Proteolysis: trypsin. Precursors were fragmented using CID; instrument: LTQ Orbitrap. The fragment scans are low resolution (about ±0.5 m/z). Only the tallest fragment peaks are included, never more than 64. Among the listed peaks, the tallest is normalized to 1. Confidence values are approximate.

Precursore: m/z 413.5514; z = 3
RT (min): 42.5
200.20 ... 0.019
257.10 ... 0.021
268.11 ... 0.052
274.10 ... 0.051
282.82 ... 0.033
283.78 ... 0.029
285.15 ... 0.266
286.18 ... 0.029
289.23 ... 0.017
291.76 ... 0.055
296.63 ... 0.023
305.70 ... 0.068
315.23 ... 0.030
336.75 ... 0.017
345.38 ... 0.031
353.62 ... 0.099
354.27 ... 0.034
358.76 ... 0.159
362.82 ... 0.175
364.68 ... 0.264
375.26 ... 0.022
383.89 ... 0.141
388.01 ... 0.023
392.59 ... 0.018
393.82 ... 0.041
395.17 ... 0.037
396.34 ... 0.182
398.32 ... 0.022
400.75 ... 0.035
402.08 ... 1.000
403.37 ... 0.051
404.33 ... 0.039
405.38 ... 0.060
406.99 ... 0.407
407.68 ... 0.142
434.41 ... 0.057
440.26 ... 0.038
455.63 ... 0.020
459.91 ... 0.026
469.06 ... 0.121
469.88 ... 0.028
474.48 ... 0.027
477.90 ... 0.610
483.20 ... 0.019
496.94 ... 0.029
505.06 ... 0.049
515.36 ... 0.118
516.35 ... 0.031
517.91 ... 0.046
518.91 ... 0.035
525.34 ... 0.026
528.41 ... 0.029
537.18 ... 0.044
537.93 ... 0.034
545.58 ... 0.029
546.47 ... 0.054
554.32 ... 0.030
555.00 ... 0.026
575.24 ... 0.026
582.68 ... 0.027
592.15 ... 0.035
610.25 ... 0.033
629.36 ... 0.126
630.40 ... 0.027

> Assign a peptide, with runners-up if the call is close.
FHSTHNIQVR, near certain, 99%

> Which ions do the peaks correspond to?
285.15 b2; 353.62 b6-H2O²⁺; 362.82 b6²⁺; 364.68 y9³⁺; 383.89 y6²⁺; 402.08 y3; 407.68 precursor-H2O³⁺; 477.90 y8²⁺; 515.36 y4; 516.35 y4 13C; 610.25 b5; 629.36 y5; 630.40 y5 13C

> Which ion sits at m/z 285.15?
m/z 285.15, ion b2, the first 2 residues (FH), charge 1+.

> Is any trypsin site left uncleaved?
None.